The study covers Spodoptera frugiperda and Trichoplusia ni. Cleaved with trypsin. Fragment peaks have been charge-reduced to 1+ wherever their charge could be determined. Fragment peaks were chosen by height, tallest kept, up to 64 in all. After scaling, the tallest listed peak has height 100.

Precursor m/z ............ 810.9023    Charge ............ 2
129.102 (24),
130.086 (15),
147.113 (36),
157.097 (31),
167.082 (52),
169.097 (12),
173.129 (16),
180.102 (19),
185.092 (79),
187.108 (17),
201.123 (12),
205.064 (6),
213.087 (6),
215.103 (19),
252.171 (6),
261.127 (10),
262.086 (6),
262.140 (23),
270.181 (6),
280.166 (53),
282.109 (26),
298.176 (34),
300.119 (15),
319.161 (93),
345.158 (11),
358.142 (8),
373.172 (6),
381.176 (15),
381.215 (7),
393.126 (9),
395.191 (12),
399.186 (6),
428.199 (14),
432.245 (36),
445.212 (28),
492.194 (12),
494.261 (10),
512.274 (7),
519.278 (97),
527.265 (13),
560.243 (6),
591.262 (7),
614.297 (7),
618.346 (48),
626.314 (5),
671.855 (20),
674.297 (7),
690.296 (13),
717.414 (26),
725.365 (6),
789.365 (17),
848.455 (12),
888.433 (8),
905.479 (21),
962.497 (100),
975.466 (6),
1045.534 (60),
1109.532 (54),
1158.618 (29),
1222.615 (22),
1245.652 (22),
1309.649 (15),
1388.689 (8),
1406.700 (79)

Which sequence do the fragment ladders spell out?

The precursor appears at m/z 810.9023 with charge 2+; its neutral mass is 1619.790 Da.

Stepping through the y ions from the C-terminus, beginning from water plus a proton (19.018):
y1 147.113: +128.095 = K
y2 262.140: +115.027 = D
y3 319.161: +57.021 = G
y4 432.245: +113.084 = L/I
y5 519.278: +87.033 = S
y6 618.346: +99.068 = V
y7 717.414: +99.068 = V
y8 848.455: +131.041 = M
y9 905.479: +57.024 = G
y10 962.497: +57.018 = G
y11 1109.532: +147.035 = M(+15.99)
y12 1222.615: +113.083 = L/I
y13 1309.649: +87.034 = S
y14 1406.700: +97.051 = P
End of the y ladder to MH+: 214.10 = perhaps D + V (order unknown)

Starting from a proton (1.007), the b series reads from the N-terminus:
b2 215.103: +214.096 = perhaps D + V (order unknown)
b4 399.186: +184.083 = perhaps P + S (order unknown)
b5 512.274: +113.088 = L/I

Partial sequence: [gap 214.096]PSLM(ox)GGMVVSLGDK. Leu and Ile weigh the same, so both are written L.

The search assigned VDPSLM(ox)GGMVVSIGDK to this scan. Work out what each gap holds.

214.096 Da is VD, whose residues add up to 214.095.
Total: 1619.790 Da calculated, 1619.790 Da from the precursor.

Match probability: 99%
Ions assigned:
  962.497 y10
  519.278 y5
  319.161 y3
  185.092 internal PS
  1406.700 y14
  1045.534 y11-CH4SO
  1109.532 y11
  280.166 internal PSL-H2O
  167.082 internal PS-H2O
  618.346 y6
  432.245 y4
  147.113 y1
  298.176 internal PSL
  157.097 internal PS-CO
  1158.618 y12-CH4SO
  445.212 internal PSLM(ox)
  282.109 internal DPS-H2O
  717.414 y7
  129.102 y1-H2O
  262.140 y2
  1245.652 y13-CH4SO
  1222.615 y12
  905.479 y9
  215.103 b2
  187.108 a2
  173.129 internal SL-CO
  381.176 b4-H2O
  130.086 y1-NH3
  300.119 internal DPS
  1309.649 y13
  848.455 y8
  201.123 internal SL
  345.158 internal GGMV
  261.127 internal LM(ox)
  494.261 b5-H2O
  393.126 internal M(ox)GGM
  1388.689 y14-H2O
  512.274 b5
  213.087 internal DP
  399.186 b4
  205.064 internal M(ox)G
  373.172 internal SIGD
  262.086 internal M(ox)GG